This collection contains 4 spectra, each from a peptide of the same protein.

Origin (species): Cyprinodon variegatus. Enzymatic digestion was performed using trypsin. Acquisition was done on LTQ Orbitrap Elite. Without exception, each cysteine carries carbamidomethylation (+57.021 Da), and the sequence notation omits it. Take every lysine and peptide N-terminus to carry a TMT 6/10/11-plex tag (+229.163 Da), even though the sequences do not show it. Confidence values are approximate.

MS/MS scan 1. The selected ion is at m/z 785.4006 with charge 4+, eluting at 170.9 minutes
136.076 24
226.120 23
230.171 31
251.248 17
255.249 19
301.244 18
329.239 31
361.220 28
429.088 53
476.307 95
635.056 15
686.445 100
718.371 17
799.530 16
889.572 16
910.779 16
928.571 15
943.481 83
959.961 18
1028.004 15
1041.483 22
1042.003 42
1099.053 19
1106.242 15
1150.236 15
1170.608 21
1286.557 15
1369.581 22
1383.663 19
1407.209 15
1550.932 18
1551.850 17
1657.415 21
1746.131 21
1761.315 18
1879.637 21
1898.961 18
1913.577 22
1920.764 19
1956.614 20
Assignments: {"361.220": "y3 +VSR", "718.371": "y6 +LED", "943.481": "y8 +PQ", "1170.608": "y10 +NI", "959.961": "y16++", "1041.483": "y17++ +Y", "329.239": "b1 +V", "476.307": "b2 +F", "686.445": "b4 +PL", "799.530": "b5 +L", "928.571": "b6 +E", "1042.003": "b15++", "301.244": "a1", "226.120": "int(PQ)", "136.076": "imm(Y)", "230.171": "intact tag"}
Match: VFPLLEEYCGYRPDNIPQLEDVSR
Match confidence: high, 99%

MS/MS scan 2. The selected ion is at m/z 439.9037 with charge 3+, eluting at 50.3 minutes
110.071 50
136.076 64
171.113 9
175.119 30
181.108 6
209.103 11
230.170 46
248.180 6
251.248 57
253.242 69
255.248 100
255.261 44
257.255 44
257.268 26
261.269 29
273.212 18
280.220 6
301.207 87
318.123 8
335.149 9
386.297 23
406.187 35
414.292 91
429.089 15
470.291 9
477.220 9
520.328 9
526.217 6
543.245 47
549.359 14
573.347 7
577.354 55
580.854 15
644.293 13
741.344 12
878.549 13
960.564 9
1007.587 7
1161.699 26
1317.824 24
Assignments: {"175.119": "y1 +R", "335.149": "y2 +C", "406.187": "y3 +A", "543.245": "y4 +H", "644.293": "y5 +T", "741.344": "y6 +P", "301.207": "b1 +A", "414.292": "b2 +L", "577.354": "b3 +Y", "318.123": "y2-NH3", "526.217": "y4-NH3", "273.212": "a1", "386.297": "a2", "549.359": "a3", "181.108": "int(HA-CO)", "209.103": "int(HA)", "110.071": "imm(H)", "136.076": "imm(Y)", "230.170": "intact tag"}
Match: ALYPTHACR
Match confidence: high, 99%

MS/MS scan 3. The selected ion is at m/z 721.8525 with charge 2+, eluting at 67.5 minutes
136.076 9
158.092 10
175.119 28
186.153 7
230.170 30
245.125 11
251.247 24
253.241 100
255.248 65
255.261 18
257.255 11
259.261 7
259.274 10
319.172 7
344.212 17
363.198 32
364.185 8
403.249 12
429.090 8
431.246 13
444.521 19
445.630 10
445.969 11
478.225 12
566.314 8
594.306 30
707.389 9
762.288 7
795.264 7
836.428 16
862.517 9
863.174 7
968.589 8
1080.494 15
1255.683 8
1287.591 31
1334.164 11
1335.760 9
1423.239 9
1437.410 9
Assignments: {"175.119": "y1 +R", "363.198": "y3 +TS", "478.225": "y4 +D", "344.212": "b1 +N", "431.246": "b2 +S", "594.306": "b3 +Y", "707.389": "b4 +L", "836.428": "b5 +E", "1080.494": "b7 +ED", "158.092": "y1-NH3", "245.125": "y2-NH3", "403.249": "a2", "566.314": "a3", "364.185": "int(SYL)", "136.076": "imm(Y)", "230.170": "intact tag"}
Match: NSYLEEDTSR
Match confidence: high, 99%

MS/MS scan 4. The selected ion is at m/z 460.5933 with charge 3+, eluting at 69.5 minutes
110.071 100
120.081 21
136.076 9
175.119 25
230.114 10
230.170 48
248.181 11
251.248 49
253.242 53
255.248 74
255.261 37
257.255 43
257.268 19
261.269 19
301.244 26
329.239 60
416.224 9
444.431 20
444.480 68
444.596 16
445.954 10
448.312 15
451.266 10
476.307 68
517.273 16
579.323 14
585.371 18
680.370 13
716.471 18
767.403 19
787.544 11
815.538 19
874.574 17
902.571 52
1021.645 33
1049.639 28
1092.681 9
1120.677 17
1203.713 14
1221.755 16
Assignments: {"175.119": "y1 +R", "451.266": "y3 +YI", "579.323": "y4 +Q", "680.370": "y5 +T", "767.403": "y6 +S", "329.239": "b1 +V", "476.307": "b2 +F", "301.244": "a1", "448.312": "a2", "585.371": "a3", "110.071": "imm(H)", "120.081": "imm(F)", "136.076": "imm(Y)", "230.170": "intact tag"}
Match: VFHSTQYIR
Match confidence: high, 99%

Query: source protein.
Phenylalanine-4-hydroxylase (A0A3Q2D4E9).

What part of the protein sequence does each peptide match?
NSYLEEDTSR (46-55), ALYPTHACR (221-229), VFPLLEEYCGYRPDNIPQLEDVSR (234-257), VFHSTQYIR (287-295).

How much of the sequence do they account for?
Of 477 residues, they cover 52 (11%).